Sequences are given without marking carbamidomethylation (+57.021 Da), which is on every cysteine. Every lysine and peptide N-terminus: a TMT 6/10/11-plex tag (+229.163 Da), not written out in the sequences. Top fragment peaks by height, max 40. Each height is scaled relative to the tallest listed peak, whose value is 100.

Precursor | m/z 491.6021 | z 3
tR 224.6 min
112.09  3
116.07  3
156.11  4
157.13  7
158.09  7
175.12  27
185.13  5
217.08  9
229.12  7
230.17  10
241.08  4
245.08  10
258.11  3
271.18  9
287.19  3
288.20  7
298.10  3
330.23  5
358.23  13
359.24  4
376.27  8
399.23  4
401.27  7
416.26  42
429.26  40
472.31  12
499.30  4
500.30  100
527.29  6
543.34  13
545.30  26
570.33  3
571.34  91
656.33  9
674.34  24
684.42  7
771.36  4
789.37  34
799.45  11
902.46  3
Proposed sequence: GAAAALDEEGALR
Certainty: 0.99
Elemental formula: C59[13C]4H106N17[15N]O22 | Monoisotopic mass: 1471.7834 Da | Bond coverage: 12 of 12 | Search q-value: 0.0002 | Species: Chlamydomonas reinhardtii | Order not shown by the fragments: none
Assignments:
112.09  3 Imm-R-NH3
116.07  3 unassigned
156.11  4 unassigned
157.13  7 internal AL-CO
158.09  7 y1-NH3
175.12  27 y1
185.13  5 internal AL
217.08  9 internal DE-CO
229.12  7 internal LD
230.17  10 whole tag
241.08  4 unassigned
245.08  10 internal DE
258.11  3 internal EGA
271.18  9 y2-NH3
287.19  3 b1
288.20  7 y2
298.10  3 unassigned
330.23  5 a2
358.23  13 b2
359.24  4 y3
376.27  8 unassigned
399.23  4 y4-NH3
401.27  7 a3
416.26  42 y4
429.26  40 b3
472.31  12 a4
499.30  4 unassigned
500.30  100 b4
527.29  6 y5-H2O
543.34  13 a5
545.30  26 y5
570.33  3 unassigned
571.34  91 b5
656.33  9 y6-H2O
674.34  24 y6
684.42  7 b6
771.36  4 y7-H2O
789.37  34 y7
799.45  11 b7
902.46  3 y8

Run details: This sample is of Chlamydomonas reinhardtii origin. The sample: method: TMT 6-plex, Q Exactive Plus. Digestion of the proteins employed trypsin. Fragmentation by HCD.